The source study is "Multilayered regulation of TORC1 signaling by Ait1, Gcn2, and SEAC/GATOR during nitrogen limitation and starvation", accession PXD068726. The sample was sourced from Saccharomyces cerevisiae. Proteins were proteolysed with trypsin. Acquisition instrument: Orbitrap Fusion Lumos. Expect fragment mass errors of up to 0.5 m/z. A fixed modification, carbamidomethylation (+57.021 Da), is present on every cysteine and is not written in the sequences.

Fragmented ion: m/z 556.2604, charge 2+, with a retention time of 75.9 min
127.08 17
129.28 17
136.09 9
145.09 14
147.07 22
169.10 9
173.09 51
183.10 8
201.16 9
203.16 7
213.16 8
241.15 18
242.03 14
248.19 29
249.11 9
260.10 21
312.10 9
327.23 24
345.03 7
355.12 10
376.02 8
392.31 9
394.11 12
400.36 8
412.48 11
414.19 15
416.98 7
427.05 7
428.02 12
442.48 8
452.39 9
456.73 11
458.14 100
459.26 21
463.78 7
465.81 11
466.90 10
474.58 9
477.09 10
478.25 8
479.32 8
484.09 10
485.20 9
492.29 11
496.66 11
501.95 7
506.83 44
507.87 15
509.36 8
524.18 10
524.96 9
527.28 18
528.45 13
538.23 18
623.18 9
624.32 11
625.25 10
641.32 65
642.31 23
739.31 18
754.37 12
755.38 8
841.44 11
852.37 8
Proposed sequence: GDSLNS[Phospho]PLTK, probability 0.98
Modifications: phosphorylation on S6; Molecular formula: C43H75N12O20P; Monoisotopic mass: 1110.4958 Da; Explained intensity: 50%; Cleavages seen: 7 of 9; Protein match: Eisosome protein SEG1 (SEG1, Q04279); Position in protein: 95-104; Species: Saccharomyces cerevisiae; Observed mass: 1110.506 Da; Residues whose order the peaks leave open: G1-D2, P7-L8
Assigned peaks: {"145.09": "a2+", "147.07": "y1+", "173.09": "b2+", "248.19": "y2+", "260.10": "b3+", "345.03": "a4+", "355.12": "b4-H2O+", "458.14": "y4+", "459.26": "y4+ 13C", "506.83": "precursor-H3PO4++", "527.28": "y5-H3PO4+", "625.25": "y5+", "641.32": "y6-H3PO4+", "642.31": "y6-H3PO4+ 13C", "739.31": "y6+", "754.37": "y7-H3PO4+", "841.44": "y8-H3PO4+", "852.37": "y7+"}